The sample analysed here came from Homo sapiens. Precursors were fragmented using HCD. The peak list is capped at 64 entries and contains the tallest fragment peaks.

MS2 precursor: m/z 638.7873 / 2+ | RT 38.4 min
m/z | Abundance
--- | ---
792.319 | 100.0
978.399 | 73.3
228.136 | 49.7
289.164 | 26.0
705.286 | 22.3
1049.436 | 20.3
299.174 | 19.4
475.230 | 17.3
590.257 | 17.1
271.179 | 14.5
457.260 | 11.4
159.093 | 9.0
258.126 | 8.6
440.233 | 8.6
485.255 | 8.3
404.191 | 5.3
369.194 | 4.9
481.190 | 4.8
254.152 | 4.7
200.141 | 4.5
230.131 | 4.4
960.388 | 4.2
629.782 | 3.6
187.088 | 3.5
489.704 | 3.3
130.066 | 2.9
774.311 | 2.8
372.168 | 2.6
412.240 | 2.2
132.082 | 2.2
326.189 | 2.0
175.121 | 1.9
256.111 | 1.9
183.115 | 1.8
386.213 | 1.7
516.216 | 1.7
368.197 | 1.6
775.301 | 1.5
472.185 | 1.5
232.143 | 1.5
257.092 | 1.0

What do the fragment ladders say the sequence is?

Charge 2+ and m/z 638.7873 put the neutral mass of the precursor at 1275.560 Da.

Series: y; read from: C-terminus; start: water plus a proton (19.018):
y1 175.121: +156.103 = R
y2 232.143: +57.022 = G
y3 289.164: +57.021 = G
y4 404.191: +115.027 = D
y5 475.230: +71.039 = A
y6 590.257: +115.027 = D
y7 705.286: +115.029 = D
y8 792.319: +87.033 = S
y9 978.399: +186.080 = W
y10 1049.436: +71.037 = A
From the end of the y ladder to the whole peptide (MH+): 227.13 = perhaps A + R, or L/I + N, or Q + V (order unknown)

The b ladder begins at 1.007 (a proton) and is read from the N-terminus:
b ion 228.136: +227.129 = perhaps A + R, or L/I + N, or Q + V (order unknown)
b ion 299.174: +71.038 = A
b ion 485.255: +186.081 = W

Together the steps give [227.129]AWSDDADGGR, with each open stretch written as its mass.

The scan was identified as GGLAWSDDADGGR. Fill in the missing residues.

GGL accounts for the 227.129 gap (calc. 227.127).
Whole peptide: calculated 1275.548 Da, measured 1275.560.

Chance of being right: 99%
Peak labels: 159.09: immonium W, 175.12: y(1), 200.14: a(3), 228.14: b(3), 230.13: int(AW-CO), 232.14: y(2), 258.13: int(AW), 271.18: a(4), 289.16: y(3), 299.17: b(4), 404.19: y(4), 457.26: a(5), 475.23: y(5), 481.19: y(9)-NH3++, 485.26: b(5), 489.70: y(9)++, 516.22: y(10)-H2O++, 590.26: y(6), 629.78: precursor-H2O++, 705.29: y(7), 774.31: y(8)-H2O, 792.32: y(8), 960.39: y(9)-H2O, 978.40: y(9), 1049.44: y(10)